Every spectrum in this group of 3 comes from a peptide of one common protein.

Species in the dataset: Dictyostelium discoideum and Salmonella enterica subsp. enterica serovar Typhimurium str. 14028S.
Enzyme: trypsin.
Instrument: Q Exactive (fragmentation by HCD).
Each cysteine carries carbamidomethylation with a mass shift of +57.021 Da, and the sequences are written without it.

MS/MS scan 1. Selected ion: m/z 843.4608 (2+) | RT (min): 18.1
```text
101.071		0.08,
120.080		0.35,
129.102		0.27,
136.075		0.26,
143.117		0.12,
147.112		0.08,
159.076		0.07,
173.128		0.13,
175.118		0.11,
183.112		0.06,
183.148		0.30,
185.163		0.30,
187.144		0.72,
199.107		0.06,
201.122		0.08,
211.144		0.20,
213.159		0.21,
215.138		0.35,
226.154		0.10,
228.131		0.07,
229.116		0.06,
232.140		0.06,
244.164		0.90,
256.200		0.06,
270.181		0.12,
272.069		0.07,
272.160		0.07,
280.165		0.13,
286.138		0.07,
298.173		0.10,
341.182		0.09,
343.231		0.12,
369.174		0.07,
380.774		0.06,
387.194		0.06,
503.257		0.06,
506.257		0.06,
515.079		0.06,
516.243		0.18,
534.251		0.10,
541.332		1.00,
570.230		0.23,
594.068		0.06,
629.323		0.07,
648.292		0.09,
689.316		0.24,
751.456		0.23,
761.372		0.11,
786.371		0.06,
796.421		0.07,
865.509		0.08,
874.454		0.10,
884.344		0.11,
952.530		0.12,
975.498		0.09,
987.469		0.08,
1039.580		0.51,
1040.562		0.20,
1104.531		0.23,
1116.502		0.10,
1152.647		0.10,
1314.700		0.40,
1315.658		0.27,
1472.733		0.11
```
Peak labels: 147.11 y1 +K, 244.16 y2 +P, 343.23 y3 +V, 541.33 y5 +PT, 751.46 y7 +PI, 865.51 y8 +N, 952.53 y9 +S, 1039.58 y10 +S, 1152.65 y11 +I, 215.14 b2 +TL, 272.16 b3 +G, 534.25 b5 +DF, 129.10 y1-H2O, 226.15 y2-H2O, 369.17 b4-H2O, 516.24 b5-H2O, 629.32 b6-H2O, 187.14 a2, 506.26 a5, 173.13 internal IS-CO, 183.11 internal IS-H2O, 183.15 internal PI-CO, 199.11 internal PT, 201.12 internal IS, 211.14 internal PI, 280.17 internal PTV-H2O, 286.14 internal LGD, 298.17 internal PTV, 120.08 imm. F
Interpretation: TLGDFISSNPIPTVPK [secure, 99%]

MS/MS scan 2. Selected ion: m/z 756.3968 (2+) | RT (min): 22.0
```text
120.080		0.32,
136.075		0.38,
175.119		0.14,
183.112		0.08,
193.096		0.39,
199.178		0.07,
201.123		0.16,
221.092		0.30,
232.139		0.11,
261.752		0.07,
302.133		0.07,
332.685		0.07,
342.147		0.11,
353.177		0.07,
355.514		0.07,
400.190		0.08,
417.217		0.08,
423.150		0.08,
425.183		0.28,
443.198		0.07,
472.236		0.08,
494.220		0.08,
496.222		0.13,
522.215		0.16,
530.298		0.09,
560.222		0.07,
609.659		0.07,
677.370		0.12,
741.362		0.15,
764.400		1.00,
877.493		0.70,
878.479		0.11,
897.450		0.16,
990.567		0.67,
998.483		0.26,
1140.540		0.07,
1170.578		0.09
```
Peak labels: 175.12 y1 +R, 417.22 y3 +NQ, 530.30 y4 +L, 677.37 y5 +F, 764.40 y6 +S, 877.49 y7 +I, 990.57 y8 +L, 221.09 b2 +GY, 423.15 b4 +SD, 522.22 b5 +V, 400.19 y3-NH3, 193.10 a2, 494.22 a5, 183.11 internal IS-H2O, 201.12 internal IS, 302.13 internal SDV, 120.08 imm. F, 136.08 imm. Y
Interpretation: GYSDVLISFLNQR [secure, 99%]

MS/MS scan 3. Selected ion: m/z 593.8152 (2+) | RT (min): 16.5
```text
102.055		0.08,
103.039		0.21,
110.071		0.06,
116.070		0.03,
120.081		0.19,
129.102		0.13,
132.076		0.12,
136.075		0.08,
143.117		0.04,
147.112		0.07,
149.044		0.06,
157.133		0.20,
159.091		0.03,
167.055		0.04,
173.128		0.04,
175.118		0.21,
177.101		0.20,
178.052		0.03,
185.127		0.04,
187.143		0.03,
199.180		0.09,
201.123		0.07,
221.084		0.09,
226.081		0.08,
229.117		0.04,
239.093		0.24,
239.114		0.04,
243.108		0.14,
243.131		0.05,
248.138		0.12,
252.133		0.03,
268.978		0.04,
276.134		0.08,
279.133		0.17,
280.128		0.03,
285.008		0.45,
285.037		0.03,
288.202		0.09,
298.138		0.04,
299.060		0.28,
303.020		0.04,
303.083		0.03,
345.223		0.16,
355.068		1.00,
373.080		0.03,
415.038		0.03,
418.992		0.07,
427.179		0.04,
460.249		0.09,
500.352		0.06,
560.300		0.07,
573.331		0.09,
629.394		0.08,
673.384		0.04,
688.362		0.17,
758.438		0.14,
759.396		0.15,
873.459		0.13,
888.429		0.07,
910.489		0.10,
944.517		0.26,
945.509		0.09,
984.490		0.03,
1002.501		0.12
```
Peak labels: 175.12 y1 +R, 288.20 y2 +L, 500.35 y4 +LV, 629.39 y5 +E, 758.44 y6 +E, 944.52 y7 +W, 243.11 b2 +NQ, 226.08 b2-NH3, 102.06 imm. E, 159.09 imm. W
Interpretation: NQWEELVLR [secure, 99%]

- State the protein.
  Maestro heat-like repeat-containing protein family member 1 (mroh1, Q54F23, Dictyostelium discoideum).